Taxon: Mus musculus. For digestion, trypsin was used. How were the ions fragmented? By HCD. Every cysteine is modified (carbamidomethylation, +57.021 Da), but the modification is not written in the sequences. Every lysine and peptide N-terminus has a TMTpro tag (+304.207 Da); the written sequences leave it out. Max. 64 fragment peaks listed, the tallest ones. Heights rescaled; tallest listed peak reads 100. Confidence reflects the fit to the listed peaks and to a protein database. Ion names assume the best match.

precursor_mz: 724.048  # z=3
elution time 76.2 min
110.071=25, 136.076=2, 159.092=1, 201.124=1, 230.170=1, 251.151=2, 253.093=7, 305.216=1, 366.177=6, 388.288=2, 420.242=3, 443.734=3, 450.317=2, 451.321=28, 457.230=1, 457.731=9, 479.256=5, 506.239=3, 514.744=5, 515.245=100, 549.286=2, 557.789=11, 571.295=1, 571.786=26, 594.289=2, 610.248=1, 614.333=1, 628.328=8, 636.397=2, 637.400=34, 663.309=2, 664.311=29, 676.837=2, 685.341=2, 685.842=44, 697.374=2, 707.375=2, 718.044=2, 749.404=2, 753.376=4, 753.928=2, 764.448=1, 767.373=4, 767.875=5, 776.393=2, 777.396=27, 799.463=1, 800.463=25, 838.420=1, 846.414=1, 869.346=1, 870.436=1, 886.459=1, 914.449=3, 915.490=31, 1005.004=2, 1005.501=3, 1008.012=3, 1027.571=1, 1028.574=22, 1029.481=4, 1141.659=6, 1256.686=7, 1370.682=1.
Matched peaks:
m/z 451.321: y1
m/z 637.400: y2
m/z 800.463: y3
m/z 915.490: y4
m/z 1028.574: y5
m/z 1141.659: y6
m/z 1256.686: y7
m/z 697.374: y8(2+)
m/z 420.242: b1
m/z 549.286: b2
m/z 664.311: b3
m/z 777.396: b4
m/z 914.449: b5
m/z 457.731: b5(2+)
m/z 1029.481: b6
m/z 515.245: b6(2+)
m/z 571.786: b7(2+)
m/z 628.328: b8(2+)
m/z 1370.682: b9
m/z 685.842: b9(2+)
m/z 767.373: b10(2+)
m/z 506.239: b6-H2O(2+)
m/z 676.837: b9-H2O(2+)
m/z 749.404: a4
m/z 886.459: a5
m/z 718.044: parent-H2O(3+)
m/z 251.151: internal-LH
m/z 253.093: internal-HD
m/z 366.177: internal-DLH
m/z 457.230: internal-DILD
m/z 110.071: imm H
m/z 136.076: imm Y
m/z 159.092: imm W
m/z 305.216: cleaved tag
m/z 767.875: b10(2+) M+1
Peptide: DEDLHDILDYWK - 99%
Modified residues: only the fixed ones; Molecular formula: C87[13C]14H150N18[15N]4O30; Observed mass: 2169.122 Da